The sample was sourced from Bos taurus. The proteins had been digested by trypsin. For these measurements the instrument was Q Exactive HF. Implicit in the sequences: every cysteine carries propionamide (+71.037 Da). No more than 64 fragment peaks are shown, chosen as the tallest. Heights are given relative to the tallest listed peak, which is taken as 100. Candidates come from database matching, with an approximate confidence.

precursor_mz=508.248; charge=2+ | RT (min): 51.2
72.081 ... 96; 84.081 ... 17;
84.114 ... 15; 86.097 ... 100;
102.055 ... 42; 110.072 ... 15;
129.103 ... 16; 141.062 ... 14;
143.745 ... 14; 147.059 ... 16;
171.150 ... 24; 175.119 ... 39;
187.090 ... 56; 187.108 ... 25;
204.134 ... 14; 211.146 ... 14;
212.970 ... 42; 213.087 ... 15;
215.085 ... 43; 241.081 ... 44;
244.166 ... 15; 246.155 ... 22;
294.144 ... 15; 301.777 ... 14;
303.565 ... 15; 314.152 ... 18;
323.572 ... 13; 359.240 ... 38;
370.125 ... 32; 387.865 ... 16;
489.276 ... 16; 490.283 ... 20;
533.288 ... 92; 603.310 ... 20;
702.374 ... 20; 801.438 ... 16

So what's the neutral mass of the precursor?
The value is 1014.481 Da, the product of (m/z − 1.00728) and 2.

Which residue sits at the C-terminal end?
It is arginine (R).

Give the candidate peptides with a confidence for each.
1) [-17.0265]-QEELCLAR (99%)

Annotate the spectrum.
y1	175.119
y2	246.155
y3	359.240
y4	533.288
b2	241.081
b3	370.125
a2	213.087
immonium L/I	86.097
immonium E	102.055